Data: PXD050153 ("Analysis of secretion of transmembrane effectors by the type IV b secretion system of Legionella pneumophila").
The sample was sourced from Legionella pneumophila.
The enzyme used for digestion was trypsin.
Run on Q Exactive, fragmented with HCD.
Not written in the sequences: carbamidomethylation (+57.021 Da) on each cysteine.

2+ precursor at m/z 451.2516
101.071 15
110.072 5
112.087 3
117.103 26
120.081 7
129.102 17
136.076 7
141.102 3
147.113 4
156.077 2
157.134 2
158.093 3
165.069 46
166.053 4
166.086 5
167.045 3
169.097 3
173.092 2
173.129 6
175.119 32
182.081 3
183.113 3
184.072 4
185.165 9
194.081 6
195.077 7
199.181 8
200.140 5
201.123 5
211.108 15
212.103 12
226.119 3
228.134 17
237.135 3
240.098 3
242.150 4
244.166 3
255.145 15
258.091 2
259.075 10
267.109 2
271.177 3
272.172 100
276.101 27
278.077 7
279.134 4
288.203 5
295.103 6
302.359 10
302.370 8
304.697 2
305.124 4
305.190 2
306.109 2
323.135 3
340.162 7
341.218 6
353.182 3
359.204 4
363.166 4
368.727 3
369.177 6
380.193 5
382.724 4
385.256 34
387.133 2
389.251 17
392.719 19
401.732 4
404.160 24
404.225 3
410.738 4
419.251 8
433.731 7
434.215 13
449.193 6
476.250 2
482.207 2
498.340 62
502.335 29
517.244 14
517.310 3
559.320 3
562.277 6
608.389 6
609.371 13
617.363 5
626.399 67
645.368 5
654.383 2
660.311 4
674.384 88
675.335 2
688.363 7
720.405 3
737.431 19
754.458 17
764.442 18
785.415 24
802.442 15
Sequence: M(ox)QQLIPR 0.99
PTMs: oxidation on M1 | Elemental formula: C38H68N12O11S | Theoretical neutral mass: 900.4851 Da | Precursor mass error: +3.9 ppm | Intensity explained: 44% | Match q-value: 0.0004 | Protein match: Elongation factor 4 (lepA, Q5ZUD2) | Organism: Legionella pneumophila | Precursor neutral mass: 900.489 Da | Stretches of unproven order: none
Fragment ions: 101.071 = imm. Q; 112.087 = imm. R-NH3; 158.093 = y1-NH3+; 175.119 = y1+; 212.103 = b2-CH4SO+; 255.145 = y2-NH3+; 258.091 = b2-H2O+; 259.075 = b2-NH3+; 272.172 = y2+; 276.101 = b2+; 305.190 = y5-NH3++; 340.162 = b3-CH4SO+; 385.256 = y3+; 387.133 = b3-NH3+; 404.160 = b3+; 419.251 = prec-CH4SO++; 498.340 = y4+; 517.244 = b4+; 609.371 = y5-NH3+; 626.399 = y5+; 737.431 = y6-NH3+; 754.458 = y6+